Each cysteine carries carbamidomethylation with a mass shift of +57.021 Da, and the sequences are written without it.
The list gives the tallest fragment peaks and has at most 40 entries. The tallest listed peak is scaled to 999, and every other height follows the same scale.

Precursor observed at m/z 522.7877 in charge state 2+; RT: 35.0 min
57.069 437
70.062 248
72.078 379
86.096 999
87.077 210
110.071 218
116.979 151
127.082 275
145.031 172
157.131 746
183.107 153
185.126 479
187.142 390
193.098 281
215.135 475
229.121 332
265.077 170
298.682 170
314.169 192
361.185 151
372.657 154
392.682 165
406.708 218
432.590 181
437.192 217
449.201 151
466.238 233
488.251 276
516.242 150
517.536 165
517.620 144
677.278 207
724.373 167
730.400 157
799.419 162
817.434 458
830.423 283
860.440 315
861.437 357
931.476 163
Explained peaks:
mz,ion
86.096,Imm-L/I
157.131,a2
185.126,b2
72.078,Imm-V
860.440,y8
466.238,y9 2+
314.169,b3
931.476,y9
Shortlist:
1) LAEDIDAAVK: 0.40
Measured neutral mass: 1043.561 Da

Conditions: Sample species: Morus alba. Proteolysis: trypsin. The spectra come from 6550 iFunnel Q-TOF LC/MS, and fragmentation was by CID.